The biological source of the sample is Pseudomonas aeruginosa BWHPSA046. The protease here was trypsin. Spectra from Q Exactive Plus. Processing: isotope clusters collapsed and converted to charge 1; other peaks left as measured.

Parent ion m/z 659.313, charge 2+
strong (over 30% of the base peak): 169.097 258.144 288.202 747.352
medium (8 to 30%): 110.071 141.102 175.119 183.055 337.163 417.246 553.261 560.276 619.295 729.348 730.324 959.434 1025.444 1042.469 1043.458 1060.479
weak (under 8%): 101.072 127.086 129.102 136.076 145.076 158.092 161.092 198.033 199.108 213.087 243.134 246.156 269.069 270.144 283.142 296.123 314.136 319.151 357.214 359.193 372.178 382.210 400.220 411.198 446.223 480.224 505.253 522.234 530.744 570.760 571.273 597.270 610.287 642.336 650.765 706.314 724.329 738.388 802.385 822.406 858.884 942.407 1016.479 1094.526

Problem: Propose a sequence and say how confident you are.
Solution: {"QAHPANQPDTPAA": "99%"}

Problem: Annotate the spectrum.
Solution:
a1+: 101.07
imm(H): 110.07
int(PA-CO): 141.10
y2+: 161.09
int(PA): 169.10
int(TP): 199.11
int(PD): 213.09
y3+: 258.14
int(TPA): 270.14
int(PAN): 283.14
int(PDT-H2O): 296.12
int(PDT): 314.14
b3-H2O+: 319.15
b3+: 337.16
y4+: 359.19
int(PANQ): 411.20
b9++: 480.22
b5+: 505.25
b10-NH3++: 522.23
b10++: 530.74
y6-H2O+: 553.26
b11-NH3++: 570.76
y6+: 571.27
b6+: 619.30
b7-H2O+: 729.35
b7-NH3+: 730.32
b7+: 747.35
b9-NH3+: 942.41
b9+: 959.43
b10-H2O+: 1042.47
b10-NH3+: 1043.46
b10+: 1060.48